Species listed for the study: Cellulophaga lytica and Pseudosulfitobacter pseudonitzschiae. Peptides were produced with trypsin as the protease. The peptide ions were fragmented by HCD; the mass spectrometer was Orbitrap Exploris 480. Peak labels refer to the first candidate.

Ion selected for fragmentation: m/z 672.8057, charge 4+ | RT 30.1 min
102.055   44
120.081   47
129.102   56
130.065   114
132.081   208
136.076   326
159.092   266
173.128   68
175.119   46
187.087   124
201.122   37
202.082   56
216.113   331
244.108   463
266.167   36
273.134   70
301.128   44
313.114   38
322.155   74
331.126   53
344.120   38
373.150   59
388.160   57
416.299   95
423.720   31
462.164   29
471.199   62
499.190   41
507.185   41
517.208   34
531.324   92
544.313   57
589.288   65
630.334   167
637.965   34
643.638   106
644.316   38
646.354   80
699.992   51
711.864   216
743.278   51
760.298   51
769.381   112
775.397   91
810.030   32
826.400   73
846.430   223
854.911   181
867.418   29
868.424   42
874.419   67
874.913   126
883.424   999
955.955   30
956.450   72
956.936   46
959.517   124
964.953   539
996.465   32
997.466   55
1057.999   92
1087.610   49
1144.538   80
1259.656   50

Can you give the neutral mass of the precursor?
2687.194 Da [(m/z − 1.00728) × 4].

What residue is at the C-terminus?
Arginine (R)

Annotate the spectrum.
y1 +R 175.119, y3 +KI 416.299, y4 +D 531.324, y4^2 266.167, y5 +D 646.354, y6 +E 775.397, y7 +A 846.430, y7^2 423.720, y8 +L 959.517, y9 +K 1087.610, y9^2 544.313, y11 +GD 1259.656, y11^2 630.334, y12^2 +Y 711.864, y13^2 +D 769.381, y14^2 +N 826.400, y15^2 +G 854.911, y16^2 +G 883.424, y16^3 589.288, y17^2 +Y 964.953, y17^3 643.638, y18^2 +W 1057.999, b2 +GW 244.108, b3 +E 373.150, b6 +SNW 760.298, y16-H2O^2 874.419, y16-NH3^2 874.913, y17-H2O^2 955.955, y17-NH3^2 956.450, b6-NH3 743.278, a2 216.113, int(SN) 202.082, int(NW-CO) 273.134, int(NW) 301.128, int(ESN-H2O) 313.114, int(ESN) 331.126, int(GGND) 344.120, int(SNW) 388.160, int(WESN) 517.208, imm. E 102.055, imm. Y 136.076, imm. W 159.092

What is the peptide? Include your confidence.
  GWESNWYGGNDYGDKLAEDDKIR - 0.99

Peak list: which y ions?
y1, y3, y4, y5, y6, y7, y8, y9, y11, y12, y13, y14, y15, y16, y17 and y18.

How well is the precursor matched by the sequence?
Using the theoretical m/z of 672.8045, one obtains an error of +1.8 ppm.

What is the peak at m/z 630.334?
You are looking at y11^2 at m/z 630.334, which corresponds to the last 11 residues (GDKLAEDDKIR), charge 2+.

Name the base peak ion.
m/z 883.424 corresponds to y16^2, i.e. the last 16 residues (GGNDYGDKLAEDDKIR), charge 2+.